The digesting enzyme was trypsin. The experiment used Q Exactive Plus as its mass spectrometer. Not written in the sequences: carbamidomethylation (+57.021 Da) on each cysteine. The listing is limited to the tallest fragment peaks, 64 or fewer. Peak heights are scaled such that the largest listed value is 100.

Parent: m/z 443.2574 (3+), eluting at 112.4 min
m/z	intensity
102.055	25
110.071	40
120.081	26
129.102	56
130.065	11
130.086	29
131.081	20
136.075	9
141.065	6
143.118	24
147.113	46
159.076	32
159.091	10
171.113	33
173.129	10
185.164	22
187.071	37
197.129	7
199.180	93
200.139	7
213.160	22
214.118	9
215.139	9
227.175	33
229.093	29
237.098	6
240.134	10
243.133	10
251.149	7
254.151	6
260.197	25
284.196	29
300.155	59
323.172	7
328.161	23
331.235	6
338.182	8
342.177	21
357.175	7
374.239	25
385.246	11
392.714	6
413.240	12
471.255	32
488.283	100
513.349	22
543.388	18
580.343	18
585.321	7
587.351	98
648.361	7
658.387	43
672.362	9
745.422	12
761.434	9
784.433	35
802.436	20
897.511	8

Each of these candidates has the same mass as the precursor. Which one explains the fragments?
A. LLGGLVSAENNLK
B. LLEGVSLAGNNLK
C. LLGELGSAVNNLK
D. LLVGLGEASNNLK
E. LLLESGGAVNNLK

Candidate C: LLGELGSAVNNLK. Matched b and y ions: 6 for A, 6 for B, 11 for C, 5 for D and 7 for E.

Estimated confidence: very high, 99%
Fragment ions: 102.055 immonium E; 129.102 y1-H2O; 130.086 y1-NH3; 131.081 SA-CO internal; 141.065 SA-H2O internal; 143.118 LG-CO internal; 147.113 y1; 159.076 SA internal; 171.113 LG internal; 187.071 GE internal; 199.180 a2; 214.118 VN internal; 215.139 EL-CO internal; 227.175 b2; 229.093 NN internal; 243.133 EL internal; 260.197 y2; 284.196 b3; 300.155 LGE internal; 328.161 VNN internal; 342.177 NNL internal; 357.175 GELG internal; 374.239 y3; 385.246 a4; 413.240 b4; 471.255 y4-NH3; 488.283 y4; 587.351 y5; 658.387 y6; 745.422 y7; 784.433 y8-H2O; 802.436 y8; 897.511 y9-H2O